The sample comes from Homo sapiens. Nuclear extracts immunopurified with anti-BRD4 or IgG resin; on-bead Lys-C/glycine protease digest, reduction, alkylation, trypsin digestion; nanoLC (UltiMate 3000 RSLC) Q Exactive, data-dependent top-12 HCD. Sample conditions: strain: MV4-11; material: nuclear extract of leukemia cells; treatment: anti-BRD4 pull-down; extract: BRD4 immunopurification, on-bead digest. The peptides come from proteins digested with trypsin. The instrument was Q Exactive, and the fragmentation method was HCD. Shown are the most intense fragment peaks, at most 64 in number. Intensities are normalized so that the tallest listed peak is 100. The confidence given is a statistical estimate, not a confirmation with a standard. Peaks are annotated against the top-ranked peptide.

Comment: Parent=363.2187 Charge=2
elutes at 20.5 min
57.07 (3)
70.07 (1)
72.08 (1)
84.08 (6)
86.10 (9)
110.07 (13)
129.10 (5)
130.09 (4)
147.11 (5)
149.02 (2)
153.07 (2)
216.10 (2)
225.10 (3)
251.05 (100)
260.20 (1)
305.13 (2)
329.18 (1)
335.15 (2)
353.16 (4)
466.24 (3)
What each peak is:
110.07 imm H
86.10 imm L/I
84.08 imm K-NH3
129.10 y1-H2O
147.11 y1
130.09 y1-NH3
353.16 b4
466.24 b5
225.10 b2
335.15 b4-H2O
260.20 y2
Leading candidate: SHAGILK (very strong)
Modifications: none
Calculated monoisotopic mass: 724.4232 Da
Intensity explained: 32%
Precursor neutral mass: 724.423 Da
Cleavage: one end was not made by the enzyme